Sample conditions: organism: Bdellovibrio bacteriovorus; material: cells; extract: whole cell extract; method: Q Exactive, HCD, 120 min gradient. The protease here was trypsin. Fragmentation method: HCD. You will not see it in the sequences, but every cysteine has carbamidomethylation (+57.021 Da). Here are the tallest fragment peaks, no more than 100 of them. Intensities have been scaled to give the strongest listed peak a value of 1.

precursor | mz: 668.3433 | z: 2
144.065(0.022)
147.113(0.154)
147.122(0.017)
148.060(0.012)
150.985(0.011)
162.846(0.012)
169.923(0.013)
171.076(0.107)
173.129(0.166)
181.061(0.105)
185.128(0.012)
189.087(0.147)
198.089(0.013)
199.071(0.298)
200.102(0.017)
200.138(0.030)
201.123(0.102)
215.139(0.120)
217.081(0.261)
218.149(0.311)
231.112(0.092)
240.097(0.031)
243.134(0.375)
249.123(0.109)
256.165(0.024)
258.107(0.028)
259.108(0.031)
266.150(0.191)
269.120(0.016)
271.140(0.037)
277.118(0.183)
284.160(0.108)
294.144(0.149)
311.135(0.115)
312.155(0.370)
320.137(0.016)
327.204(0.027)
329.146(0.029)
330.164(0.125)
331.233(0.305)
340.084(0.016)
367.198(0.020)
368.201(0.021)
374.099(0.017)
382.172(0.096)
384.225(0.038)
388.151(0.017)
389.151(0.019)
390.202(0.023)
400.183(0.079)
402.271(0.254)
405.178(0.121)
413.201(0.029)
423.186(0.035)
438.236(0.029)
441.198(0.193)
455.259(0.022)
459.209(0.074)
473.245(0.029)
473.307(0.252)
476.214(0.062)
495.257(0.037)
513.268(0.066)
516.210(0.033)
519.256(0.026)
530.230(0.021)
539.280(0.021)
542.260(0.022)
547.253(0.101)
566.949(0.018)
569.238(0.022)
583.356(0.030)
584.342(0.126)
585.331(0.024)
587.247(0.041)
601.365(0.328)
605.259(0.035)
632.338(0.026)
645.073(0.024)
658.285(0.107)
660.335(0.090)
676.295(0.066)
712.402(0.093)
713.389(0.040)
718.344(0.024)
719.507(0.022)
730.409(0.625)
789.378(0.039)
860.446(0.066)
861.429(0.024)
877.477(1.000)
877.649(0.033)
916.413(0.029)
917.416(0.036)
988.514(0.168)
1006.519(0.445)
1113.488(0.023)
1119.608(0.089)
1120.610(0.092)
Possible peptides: {"ESLEFEQAALAK": "confident, 99%"}
Modifications: none
Molecular formula: C59H94N14O21
Calculated monoisotopic mass: 1334.6718 Da
Error: +0.2 ppm
Backbone bonds with an ion: 10 of 11
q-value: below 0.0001
Protein: Bacterioferritin (B9G79_11270, A0A1Z3N9G4)
Residues: 91-102
Neutral mass: 1334.672 Da
Fragment assignments: 877.477 [y8]; 730.409 [y7]; 1006.519 [y9]; 243.134 [internal-LE]; 312.155 [b3-H2O]; 601.365 [y6]; 218.149 [y2]; 331.233 [y3]; 199.071 [b2-H2O]; 217.081 [b2]; 402.271 [y4]; 473.307 [y5]; 441.198 [b4-H2O]; 277.118 [internal-EF]; 988.514 [y9-H2O]; 147.113 [y1]; 189.087 [a2]; 584.342 [y6-NH3]; 330.164 [b3]; 405.178 [internal-FEQ]; 215.139 [internal-LE-CO]; 311.135 [internal-EQA-H2O]; 249.123 [internal-EF-CO]; 201.123 [y2-NH3]; 712.402 [y7-H2O]; 1120.610 [y10 M+1]; 1119.608 [y10]; 400.183 [internal-EQAA]; 459.209 [b4]; 860.446 [y8-NH3]; 476.214 [internal-FEQA]; 384.225 [internal-QAAL]; 271.140 [internal-QAA]; 240.097 [internal-EQ-H2O]; 259.108 [internal-EF-H2O]; 200.138 [y2-H2O]; 329.146 [internal-EQA]; 258.107 [internal-EQ]; 327.204 [internal-AALA]; 256.165 [internal-AAL]; 390.202 [internal-LEF]; 200.102 [internal-QA]; 185.128 [internal-AL]